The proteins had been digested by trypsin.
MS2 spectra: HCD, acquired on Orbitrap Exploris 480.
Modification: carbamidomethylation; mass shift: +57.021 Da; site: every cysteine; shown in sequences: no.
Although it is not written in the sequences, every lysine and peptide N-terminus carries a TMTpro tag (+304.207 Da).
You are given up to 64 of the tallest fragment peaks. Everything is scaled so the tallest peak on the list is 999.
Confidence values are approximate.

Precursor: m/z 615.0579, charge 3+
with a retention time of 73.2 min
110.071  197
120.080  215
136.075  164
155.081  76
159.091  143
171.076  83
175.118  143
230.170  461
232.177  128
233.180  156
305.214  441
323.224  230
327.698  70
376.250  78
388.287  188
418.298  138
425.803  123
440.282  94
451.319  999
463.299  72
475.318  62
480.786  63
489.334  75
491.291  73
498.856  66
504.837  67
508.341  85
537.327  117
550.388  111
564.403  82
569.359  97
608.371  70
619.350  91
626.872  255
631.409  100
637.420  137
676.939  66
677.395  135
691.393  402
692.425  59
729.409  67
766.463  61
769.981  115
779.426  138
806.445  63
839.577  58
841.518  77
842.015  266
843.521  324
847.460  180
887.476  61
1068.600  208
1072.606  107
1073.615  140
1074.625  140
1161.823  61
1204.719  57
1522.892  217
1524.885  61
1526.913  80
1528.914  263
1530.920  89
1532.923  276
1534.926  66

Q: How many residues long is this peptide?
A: 7 amino acid residues.

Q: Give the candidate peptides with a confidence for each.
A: WQLDKIK (probable, 95%)

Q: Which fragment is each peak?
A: imm. W 159.09; tag ion 305.21; y(1) 451.32; a(1) 463.30; b(1) 491.29; y(3)^2 498.86; y(2) 564.40; b(2) 619.35; y(6)^2 676.94; b(4) 847.46